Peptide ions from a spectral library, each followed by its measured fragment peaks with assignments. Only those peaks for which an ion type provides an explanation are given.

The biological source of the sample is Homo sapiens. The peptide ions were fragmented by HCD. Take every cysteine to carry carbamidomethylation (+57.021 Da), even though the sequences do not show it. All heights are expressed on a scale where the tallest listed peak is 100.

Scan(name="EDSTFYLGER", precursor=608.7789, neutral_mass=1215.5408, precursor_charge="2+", masses=[637.329, 784.398, 361.182, 474.266, 175.119, 120.081, 972.477, 227.066, 136.076, 885.445, 245.076, 415.145, 217.081, 314.095, 344.156, 158.092], heights=[100, 70, 66, 59, 49, 43, 31, 30, 30, 23, 20, 14, 14, 11, 8, 8], label=["y5", "y6", "y3", "y4", "y1", "imm(F)", "y8", "b2-H2O", "imm(Y)", "y7", "b2", "b4-H2O", "a2", "b3-H2O", "y3-NH3", "y1-NH3"])
Match confidence: confident

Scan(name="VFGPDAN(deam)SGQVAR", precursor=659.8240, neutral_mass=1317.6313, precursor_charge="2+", masses=[732.365, 617.334, 219.148, 120.081, 1072.499, 803.398, 270.108, 508.242, 918.425, 213.086, 536.753, 530.305, 247.143, 155.081, 175.118, 1015.478, 127.086, 246.155, 284.122, 341.145, 304.163, 143.117, 185.092, 345.223, 203.066, 399.151, 527.747, 171.112, 610.288, 714.347, 417.172, 499.238], heights=[100, 78, 73, 60, 60, 56, 51, 50, 38, 29, 25, 24, 24, 23, 21, 20, 19, 16, 14, 14, 10, 8, 8, 8, 8, 7, 7, 6, 6, 5, 5, 5], label=["y7", "y6", "a2", "imm(F)", "y11", "y8", "GPD internal", "y10^2", "y9", "PD internal", "y11^2", "y5", "b2", "GP internal", "y1", "y10", "GP-CO internal", "y2", "PDA internal", "GPDA internal", "b3", "VA-CO internal", "PD-CO internal", "y3", "N(deam)S internal", "PDAN(deam) internal", "y11-H2O^2", "VA internal", "y12^2", "y7-H2O", "FGPD internal", "y10-H2O^2"])
Match confidence: confident

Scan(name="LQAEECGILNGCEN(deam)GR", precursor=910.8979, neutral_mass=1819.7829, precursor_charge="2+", masses=[242.149, 920.389, 232.140, 807.304, 1090.495, 1579.650, 1250.529, 693.261, 313.186, 1379.568, 225.123, 347.166, 1508.612, 201.087, 330.128, 1033.474, 442.229, 329.147, 133.043, 790.279, 331.142, 259.094, 200.103, 476.210, 175.119, 903.364, 290.080, 312.117, 1361.564, 636.243, 1233.502, 458.189, 901.405, 214.154, 1073.470, 173.092, 1362.547], heights=[100, 79, 78, 55, 46, 43, 40, 39, 33, 30, 28, 23, 19, 13, 12, 11, 11, 10, 10, 9, 8, 8, 8, 8, 7, 7, 7, 7, 7, 6, 6, 6, 6, 6, 6, 5, 5], label=["b2", "y8", "y2", "y7", "y10", "y14", "y11", "y6", "b3", "y12", "b2-NH3", "y3", "y13", "AE internal", "AEE internal", "y9", "b4", "QAE internal", "imm(C(cam))", "y7-NH3", "CGI internal", "EE internal", "QA internal", "y4", "y1", "y8-NH3", "EC internal", "AEE-H2O internal", "y12-H2O", "y5", "y11-NH3", "QAEE internal", "b8", "a2", "y10-NH3", "AE-CO internal", "y12-NH3"])
Match confidence: confident

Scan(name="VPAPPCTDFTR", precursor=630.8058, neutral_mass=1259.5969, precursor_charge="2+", masses=[497.226, 993.444, 896.392, 197.128, 448.699, 1064.484, 169.133, 169.097, 141.102, 268.165, 423.234, 250.154, 1161.537, 581.268, 175.119, 639.309, 571.219, 799.340, 538.262, 365.220], heights=[100, 21, 19, 16, 14, 13, 12, 11, 7, 6, 6, 4, 4, 3, 3, 3, 3, 2, 1, 1], label=["y8^2", "y8", "y7", "b2", "y7^2", "y9", "a2", "PA internal", "PA-CO internal", "b3", "y3", "b3-H2O", "y10", "y10^2", "y1", "y5", "PPCTD internal", "y6", "y4", "b4"])
Match confidence: confident

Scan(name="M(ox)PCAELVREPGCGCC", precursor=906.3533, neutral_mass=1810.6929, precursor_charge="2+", masses=[710.204, 995.344, 179.048, 1407.579, 1094.414, 874.350, 1207.501, 1336.540, 133.043, 181.096, 339.077, 245.095, 405.124, 1567.601, 1038.502, 1102.495, 897.343, 605.203, 396.099, 155.081, 217.099, 361.115, 341.127, 476.163, 541.204, 832.839, 218.059, 387.114, 973.456, 412.164, 329.126, 232.075, 378.087, 718.289, 1664.651, 909.458, 258.088, 458.167, 556.132, 817.337], heights=[100, 90, 70, 67, 63, 61, 48, 47, 37, 35, 34, 32, 29, 27, 26, 26, 24, 21, 20, 17, 16, 16, 16, 16, 15, 15, 15, 13, 12, 12, 11, 11, 10, 10, 10, 10, 10, 10, 10, 9], label=["y6", "y8", "y1", "y12", "y9", "precursor-CH4SO^2", "y10", "y11", "imm(C(cam))", "b2-CH4SO", "y2", "b2", "b3", "y13", "b9-CH4SO", "b9", "precursor-H2O^2", "b5", "y3", "PG internal", "a2", "CAE internal", "b3-CH4SO", "b4", "b5-CH4SO", "y14^2", "GC internal", "b3-H2O", "b8", "b4-CH4SO", "PCA internal", "CA internal", "y3-H2O", "b6", "y14", "b8-CH4SO", "PC internal", "PCAE internal", "y4", "b14^2"])
Match confidence: confident